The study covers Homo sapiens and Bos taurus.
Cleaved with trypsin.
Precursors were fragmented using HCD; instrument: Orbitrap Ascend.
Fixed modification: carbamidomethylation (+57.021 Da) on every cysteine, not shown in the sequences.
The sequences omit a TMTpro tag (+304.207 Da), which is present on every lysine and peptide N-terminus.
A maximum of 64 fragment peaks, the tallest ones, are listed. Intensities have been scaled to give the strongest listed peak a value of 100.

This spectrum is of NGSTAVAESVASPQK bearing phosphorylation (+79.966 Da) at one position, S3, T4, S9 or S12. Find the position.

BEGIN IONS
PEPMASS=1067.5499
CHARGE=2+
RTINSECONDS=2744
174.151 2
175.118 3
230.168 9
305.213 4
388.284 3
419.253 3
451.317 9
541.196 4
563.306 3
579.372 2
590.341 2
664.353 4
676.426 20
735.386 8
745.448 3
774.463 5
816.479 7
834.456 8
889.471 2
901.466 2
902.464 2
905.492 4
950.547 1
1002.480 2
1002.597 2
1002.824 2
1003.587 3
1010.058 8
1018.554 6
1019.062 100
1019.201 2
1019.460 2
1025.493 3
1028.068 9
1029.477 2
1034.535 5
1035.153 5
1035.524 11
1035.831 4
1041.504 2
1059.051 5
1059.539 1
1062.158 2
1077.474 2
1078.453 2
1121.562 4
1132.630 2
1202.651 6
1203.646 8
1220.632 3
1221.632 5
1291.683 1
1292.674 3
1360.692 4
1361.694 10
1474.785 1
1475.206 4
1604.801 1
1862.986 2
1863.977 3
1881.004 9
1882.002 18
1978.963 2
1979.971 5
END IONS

Supporting ion data: b9 at 1121.562 and b10 at 1220.632. Fit: S12, not S9. The ions b5 at 735.386, b6 at 834.456 and b8 at 1034.535 fit S12 and not T4. Fits S12, not S3: b5 at 735.386, b6 at 834.456 and b8 at 1034.535. The modification is assigned to S12: NGSTAVAESVAS(+79.97)PQK.

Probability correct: 99%
Assigned peaks: y3 = 676.426 | y1 = 451.317 | b6 = 834.456 | y9-H3PO4 isotope = 1203.646 | b5 = 735.386 | y5-H3PO4 = 816.479 | precursor-H3PO4++ = 1018.554 | y9-H3PO4 = 1202.651 | b10 isotope = 1221.632 | b8 = 1034.535 | intact tag = 305.213 | b7 = 905.492 | b4 = 664.353 | b9 = 1121.562 | b12-H3PO4 = 1360.692 | b10 = 1220.632 | y4-H3PO4 = 745.448 | b3 = 563.306 | b1 = 419.253 | y2 = 579.372